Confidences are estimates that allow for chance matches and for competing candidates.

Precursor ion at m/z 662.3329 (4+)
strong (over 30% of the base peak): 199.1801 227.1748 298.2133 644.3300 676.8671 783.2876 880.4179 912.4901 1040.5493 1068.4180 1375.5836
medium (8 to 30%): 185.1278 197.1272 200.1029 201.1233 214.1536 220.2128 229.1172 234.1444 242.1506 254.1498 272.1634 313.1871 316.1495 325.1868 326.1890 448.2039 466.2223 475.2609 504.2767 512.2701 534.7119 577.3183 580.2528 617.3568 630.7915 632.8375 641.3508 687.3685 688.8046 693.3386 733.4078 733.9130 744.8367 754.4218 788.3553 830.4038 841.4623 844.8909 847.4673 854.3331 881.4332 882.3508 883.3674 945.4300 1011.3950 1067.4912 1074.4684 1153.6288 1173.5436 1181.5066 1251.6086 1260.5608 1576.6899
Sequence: SNH[Carbamidomethyl]EEEVADLLAQIQASHITVER
Estimated probability: 0.50
Could also be: [Carbamidomethyl]-SNHEEEVADLLAQIQASHITVER (prob. 0.10); SNHEEE[Carbamidomethyl]VADLLAQIQASHITVER (prob. 0.05); SNHE[Carbamidomethyl]EEVADLLAQIQASHITVER (prob. 0.05); something else (prob. 0.30)
Peak labels for the first candidate:
- 298.21: LLA internal
- 313.19: LAQ internal
- 504.28: y4
- 512.27: y9-NH3²⁺
- 534.71: b9²⁺
- 577.32: y10²⁺
- 617.36: y5
- 632.84: y11-NH3²⁺
- 641.35: y11²⁺
- 676.87: y12²⁺
- 733.41: y13²⁺
- 733.91: y13²⁺ 13C
- 754.42: y6
- 783.29: b6
- 841.46: y7
- 847.47: y15²⁺
- 882.35: b7
- 912.49: y8
- 1040.55: y9
- 1068.42: b9
- 1153.63: y10
- 1181.51: b10

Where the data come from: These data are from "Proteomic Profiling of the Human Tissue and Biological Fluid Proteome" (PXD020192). Sample species: Homo sapiens. Sample conditions: material: medulla oblongata; clinical group: normal. The proteins were cleaved with trypsin. These are HCD spectra acquired on Q Exactive HF.